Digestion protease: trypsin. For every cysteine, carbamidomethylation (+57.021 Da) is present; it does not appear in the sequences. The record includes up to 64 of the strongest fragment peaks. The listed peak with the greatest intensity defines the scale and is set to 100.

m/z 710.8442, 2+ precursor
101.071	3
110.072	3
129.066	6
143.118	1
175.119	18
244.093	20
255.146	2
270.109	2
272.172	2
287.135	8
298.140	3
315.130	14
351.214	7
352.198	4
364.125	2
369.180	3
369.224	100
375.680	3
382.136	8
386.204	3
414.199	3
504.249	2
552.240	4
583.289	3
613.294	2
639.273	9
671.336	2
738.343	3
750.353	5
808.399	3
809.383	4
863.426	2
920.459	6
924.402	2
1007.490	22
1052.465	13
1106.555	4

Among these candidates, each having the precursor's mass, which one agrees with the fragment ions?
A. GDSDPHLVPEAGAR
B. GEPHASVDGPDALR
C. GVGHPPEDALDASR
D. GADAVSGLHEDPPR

Option D: GADAVSGLHEDPPR.

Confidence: 99%
Interpreted peaks: 175.119 (y1), 272.172 (y2), 369.224 (y3), 613.294 (y5), 750.353 (y6), 920.459 (y8), 1007.490 (y9), 504.249 (y9^2), 1106.555 (y10), 129.066 (b2), 244.093 (b3), 315.130 (b4), 414.199 (b5), 671.336 (b8), 808.399 (b9), 1052.465 (b11), 255.146 (y2-17), 351.214 (y3-18), 352.198 (y3-17), 101.071 (a2), 287.135 (a4), 386.204 (a5), 364.125 (int. HED-18), 382.136 (int. HED), 110.072 (imm. H)